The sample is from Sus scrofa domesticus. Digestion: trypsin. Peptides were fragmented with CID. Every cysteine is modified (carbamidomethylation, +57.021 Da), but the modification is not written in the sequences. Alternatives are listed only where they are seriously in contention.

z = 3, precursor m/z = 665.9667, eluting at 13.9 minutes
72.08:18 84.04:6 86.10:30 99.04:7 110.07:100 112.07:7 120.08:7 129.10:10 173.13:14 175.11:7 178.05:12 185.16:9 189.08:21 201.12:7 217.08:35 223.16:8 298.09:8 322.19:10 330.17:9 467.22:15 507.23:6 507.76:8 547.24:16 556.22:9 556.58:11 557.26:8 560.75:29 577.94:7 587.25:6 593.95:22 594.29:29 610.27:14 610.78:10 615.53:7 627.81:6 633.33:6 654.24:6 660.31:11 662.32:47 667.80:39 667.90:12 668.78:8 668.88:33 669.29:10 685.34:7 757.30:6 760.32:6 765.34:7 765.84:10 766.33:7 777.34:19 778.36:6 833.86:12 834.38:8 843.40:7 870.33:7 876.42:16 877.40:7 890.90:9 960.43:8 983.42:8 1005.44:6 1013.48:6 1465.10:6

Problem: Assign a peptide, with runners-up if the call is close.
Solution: SELHCDQLHVDPENFR (confidence 99%)

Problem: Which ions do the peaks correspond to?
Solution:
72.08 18 imm(V)
84.04 6 unassigned
86.10 30 imm(L/I)
99.04 7 unassigned
110.07 100 imm(H)
112.07 7 unassigned
120.08 7 imm(F)
129.10 10 unassigned
173.13 14 unassigned
175.11 7 unassigned
178.05 12 unassigned
185.16 9 unassigned
189.08 21 a2
201.12 7 unassigned
217.08 35 b2
223.16 8 unassigned
298.09 8 internal HC
322.19 10 y2
330.17 9 b3
467.22 15 b4
507.23 6 unassigned
507.76 8 unassigned
547.24 16 unassigned
556.22 9 unassigned
556.58 11 unassigned
557.26 8 unassigned
560.75 29 b9++
577.94 7 unassigned
587.25 6 unassigned
593.95 22 unassigned
594.29 29 unassigned
610.27 14 unassigned
610.78 10 unassigned
615.53 7 unassigned
627.81 6 y10++
633.33 6 unassigned
654.24 6 unassigned
660.31 11 unassigned
662.32 47 y5
667.80 39 b11++
667.90 12 unassigned
668.78 8 unassigned
668.88 33 unassigned
669.29 10 unassigned
685.34 7 y11++
757.30 6 unassigned
760.32 6 y6-NH3
765.34 7 y12++
765.84 10 y12++ iso1
766.33 7 unassigned
777.34 19 y6
778.36 6 unassigned
833.86 12 y13++
834.38 8 unassigned
843.40 7 unassigned
870.33 7 b7
876.42 16 y7
877.40 7 unassigned
890.90 9 unassigned
960.43 8 unassigned
983.42 8 b8
1005.44 6 unassigned
1013.48 6 y8
1465.10 6 unassigned